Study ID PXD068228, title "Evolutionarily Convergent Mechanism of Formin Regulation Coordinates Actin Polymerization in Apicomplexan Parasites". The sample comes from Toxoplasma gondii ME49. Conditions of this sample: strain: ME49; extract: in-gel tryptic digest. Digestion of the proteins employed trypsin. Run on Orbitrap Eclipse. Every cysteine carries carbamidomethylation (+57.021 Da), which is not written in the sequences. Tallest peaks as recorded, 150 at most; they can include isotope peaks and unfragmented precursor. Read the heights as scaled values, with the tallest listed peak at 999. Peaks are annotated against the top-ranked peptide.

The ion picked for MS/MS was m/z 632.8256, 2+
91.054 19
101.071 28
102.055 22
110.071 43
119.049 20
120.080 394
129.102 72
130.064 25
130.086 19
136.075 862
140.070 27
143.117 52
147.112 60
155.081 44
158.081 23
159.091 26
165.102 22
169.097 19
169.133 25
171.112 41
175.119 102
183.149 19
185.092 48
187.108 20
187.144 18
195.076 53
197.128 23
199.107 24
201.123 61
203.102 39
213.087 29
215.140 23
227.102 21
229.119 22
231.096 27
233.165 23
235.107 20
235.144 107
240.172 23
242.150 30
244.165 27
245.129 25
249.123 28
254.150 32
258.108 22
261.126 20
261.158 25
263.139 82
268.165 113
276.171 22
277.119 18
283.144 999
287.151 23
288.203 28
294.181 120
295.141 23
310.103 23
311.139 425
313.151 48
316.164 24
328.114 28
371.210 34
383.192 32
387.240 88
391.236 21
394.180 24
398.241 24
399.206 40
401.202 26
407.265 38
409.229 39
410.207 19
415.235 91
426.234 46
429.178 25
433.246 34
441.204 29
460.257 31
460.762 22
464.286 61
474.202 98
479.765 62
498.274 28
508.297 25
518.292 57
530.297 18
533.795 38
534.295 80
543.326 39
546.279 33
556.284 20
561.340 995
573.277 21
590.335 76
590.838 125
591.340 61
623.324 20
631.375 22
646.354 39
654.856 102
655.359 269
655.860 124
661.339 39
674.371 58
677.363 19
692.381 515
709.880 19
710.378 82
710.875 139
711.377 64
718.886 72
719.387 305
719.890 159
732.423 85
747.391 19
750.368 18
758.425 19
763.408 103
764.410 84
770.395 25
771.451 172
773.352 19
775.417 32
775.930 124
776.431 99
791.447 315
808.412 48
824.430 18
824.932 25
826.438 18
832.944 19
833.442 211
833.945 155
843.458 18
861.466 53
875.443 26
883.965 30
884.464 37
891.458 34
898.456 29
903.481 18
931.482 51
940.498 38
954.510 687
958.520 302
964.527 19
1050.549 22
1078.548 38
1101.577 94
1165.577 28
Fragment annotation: y1 +K (147.112), y2 +F (294.181), y3 +L (407.265), y4 +G (464.286), y5 +P (561.340), y6 +M (692.381), y7 +V (791.447), y8 +Y (954.510), y9 +F (1101.577), b2 +YF (311.139), b3 +Y (474.202), y1-H2O (129.102), y1-NH3 (130.086), y2-H2O (276.171), a2 (283.144), internal GL-CO (143.117), internal PG (155.081), internal GL (171.112), internal LF-CO (233.165), internal YV-CO (235.144), internal LF (261.158), internal YV (263.139), internal PGL (268.165), internal YVM (394.180), internal MPGL (399.206), internal FYV (410.207), internal PGLF (415.235), imm(F) (120.080), imm(Y) (136.075)
Proposed sequence: YFYVMPGLFK (99%)
Mods: none; Chemical formula: C65H89N11O13S; Monoisotopic mass: 1263.6362 Da; Mass error: +0.4 ppm; Explained intensity: 52%; Bond coverage: 9 of 9; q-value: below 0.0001; From protein: Oxysterol-binding protein (TGME49_264760, S8G7S8); Residues: 310-319; Organism: Toxoplasma gondii; Neutral mass: 1263.637 Da; Stretches of unproven order: none